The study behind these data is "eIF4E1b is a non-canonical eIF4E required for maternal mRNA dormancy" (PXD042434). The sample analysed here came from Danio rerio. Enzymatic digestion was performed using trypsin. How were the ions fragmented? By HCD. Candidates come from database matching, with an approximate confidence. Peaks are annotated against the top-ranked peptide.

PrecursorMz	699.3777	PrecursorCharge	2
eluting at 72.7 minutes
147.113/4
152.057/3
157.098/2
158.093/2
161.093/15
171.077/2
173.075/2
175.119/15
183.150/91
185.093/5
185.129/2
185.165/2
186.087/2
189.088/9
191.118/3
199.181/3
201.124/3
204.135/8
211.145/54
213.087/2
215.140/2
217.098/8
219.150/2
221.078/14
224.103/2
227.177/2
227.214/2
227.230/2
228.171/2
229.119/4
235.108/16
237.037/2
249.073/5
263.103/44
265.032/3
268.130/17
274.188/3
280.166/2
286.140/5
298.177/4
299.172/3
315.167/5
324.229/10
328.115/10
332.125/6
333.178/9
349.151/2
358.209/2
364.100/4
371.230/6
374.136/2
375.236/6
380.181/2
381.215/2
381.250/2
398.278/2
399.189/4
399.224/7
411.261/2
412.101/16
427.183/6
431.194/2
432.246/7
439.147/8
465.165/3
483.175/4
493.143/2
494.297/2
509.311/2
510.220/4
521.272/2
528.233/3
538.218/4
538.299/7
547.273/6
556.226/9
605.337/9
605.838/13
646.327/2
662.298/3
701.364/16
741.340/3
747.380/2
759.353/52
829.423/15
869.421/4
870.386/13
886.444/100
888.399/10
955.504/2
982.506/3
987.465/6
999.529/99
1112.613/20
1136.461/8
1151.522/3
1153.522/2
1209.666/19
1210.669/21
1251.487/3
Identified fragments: 886.44 y(7) | 999.53 y(8) | 1210.67 y(10) M+1 | 1112.61 y(9) | 1209.67 y(10) | 268.13 b(3)-H2O | 701.36 y(5) | 161.09 a(2) | 175.12 y(1) | 829.42 y(6) | 324.23 int PIL | 189.09 b(2) | 605.34 y(10)(2+) | 399.22 b(4) | 538.30 y(4) | 375.24 y(3) | 371.23 a(4) | 286.14 b(3) | 298.18 int SPI | 869.42 y(7)-NH3 | 982.51 y(8)-NH3 | 299.17 int LGQ | 274.19 y(2) | 381.22 b(4)-H2O | 349.15 int GQY | 509.31 int PILGQ | 171.08 b(2)-H2O | 381.25 int PILG | 280.17 int SPI-H2O | 494.30 b(5)-H2O | 358.21 y(3)-NH3 | 158.09 y(1)-NH3 | 411.26 int SPIL | 521.27 y(4)-NH3
Best candidate: TSPILGQYYTVR (confidence 99%)
Formula: C64H100N16O19; Calculated mass: 1396.7351 Da; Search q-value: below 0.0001; Measured neutral mass: 1396.741 Da